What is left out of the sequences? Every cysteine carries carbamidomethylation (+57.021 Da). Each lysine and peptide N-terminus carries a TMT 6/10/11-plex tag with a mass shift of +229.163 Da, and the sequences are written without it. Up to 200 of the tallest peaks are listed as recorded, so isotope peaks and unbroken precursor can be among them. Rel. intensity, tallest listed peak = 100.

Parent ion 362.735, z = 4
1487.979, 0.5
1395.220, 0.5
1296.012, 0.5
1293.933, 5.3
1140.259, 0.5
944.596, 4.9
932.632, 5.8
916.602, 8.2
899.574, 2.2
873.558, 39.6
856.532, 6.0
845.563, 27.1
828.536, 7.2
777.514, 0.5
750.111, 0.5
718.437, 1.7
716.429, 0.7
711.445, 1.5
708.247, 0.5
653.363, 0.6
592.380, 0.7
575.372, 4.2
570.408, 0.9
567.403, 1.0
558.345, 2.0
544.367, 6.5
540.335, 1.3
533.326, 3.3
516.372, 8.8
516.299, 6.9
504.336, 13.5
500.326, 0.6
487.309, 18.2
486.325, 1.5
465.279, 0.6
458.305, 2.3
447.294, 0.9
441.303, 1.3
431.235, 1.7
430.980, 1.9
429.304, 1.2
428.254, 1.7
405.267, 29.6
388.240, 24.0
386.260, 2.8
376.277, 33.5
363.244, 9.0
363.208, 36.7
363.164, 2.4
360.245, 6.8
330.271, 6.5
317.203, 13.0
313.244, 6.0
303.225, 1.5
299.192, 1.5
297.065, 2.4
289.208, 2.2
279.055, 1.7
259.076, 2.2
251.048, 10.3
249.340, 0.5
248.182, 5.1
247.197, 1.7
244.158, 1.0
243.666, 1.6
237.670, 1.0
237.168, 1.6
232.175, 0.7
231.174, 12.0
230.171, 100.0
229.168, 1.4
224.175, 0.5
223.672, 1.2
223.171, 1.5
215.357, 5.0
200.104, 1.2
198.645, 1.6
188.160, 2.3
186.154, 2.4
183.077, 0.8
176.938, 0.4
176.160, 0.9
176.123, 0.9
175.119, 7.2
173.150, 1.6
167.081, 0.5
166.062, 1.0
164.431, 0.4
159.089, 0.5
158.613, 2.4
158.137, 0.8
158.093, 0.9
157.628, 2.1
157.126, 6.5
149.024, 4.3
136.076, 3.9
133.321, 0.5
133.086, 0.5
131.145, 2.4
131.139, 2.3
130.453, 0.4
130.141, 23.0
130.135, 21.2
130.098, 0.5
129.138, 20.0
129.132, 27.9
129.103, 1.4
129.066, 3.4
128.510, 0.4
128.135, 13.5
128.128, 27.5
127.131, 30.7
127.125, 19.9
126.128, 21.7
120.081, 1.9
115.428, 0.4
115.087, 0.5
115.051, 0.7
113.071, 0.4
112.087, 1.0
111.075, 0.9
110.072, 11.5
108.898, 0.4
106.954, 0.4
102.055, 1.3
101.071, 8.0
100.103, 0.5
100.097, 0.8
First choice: SAQKAQK (high, 99%)
Calculated monoisotopic mass: 1446.9127 Da
Matched intensity: 68%
Precursor neutral mass: 1446.911 Da
Assignments: {"101.071": "imm Q", "126.128": "reporter", "127.125": "reporter", "127.131": "reporter", "128.128": "reporter", "128.135": "reporter", "129.132": "reporter", "129.138": "reporter", "130.135": "reporter", "130.141": "reporter", "131.139": "reporter", "131.145": "reporter", "230.171": "cleaved tag", "231.174": "cleaved tag isotope", "232.175": "cleaved tag 2nd isotope", "244.158": "y2-NH3²⁺", "289.208": "a1", "317.203": "b1", "360.245": "a2", "376.277": "y1", "388.240": "b2", "458.305": "y4-NH3²⁺", "486.325": "y2-H2O", "487.309": "y2-NH3", "504.336": "y2", "516.299": "b3", "558.345": "y3-NH3", "575.372": "y3", "845.563": "a4", "856.532": "b4-NH3", "873.558": "b4", "916.602": "a5", "932.632": "y4", "944.596": "b5"}

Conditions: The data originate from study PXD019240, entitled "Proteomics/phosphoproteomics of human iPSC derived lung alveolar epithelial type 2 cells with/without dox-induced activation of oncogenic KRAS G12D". The origin of the sample is Homo sapiens. The sample: strain: iPSC line with NKX2-1 GFP and SFTPC tdTomato reporters; material: iPSC-derived alveolar epithelial type 2 cells; genotype: doxycycline-inducible KRAS G12D in AAVS1; extract: whole proteome; tmt mix: doxycycline vs vehicle. The digestion used trypsin. The experiment used Q Exactive HF-X as its mass spectrometer. Where isotope peaks gave a fragment's charge, it was converted to its singly charged m/z.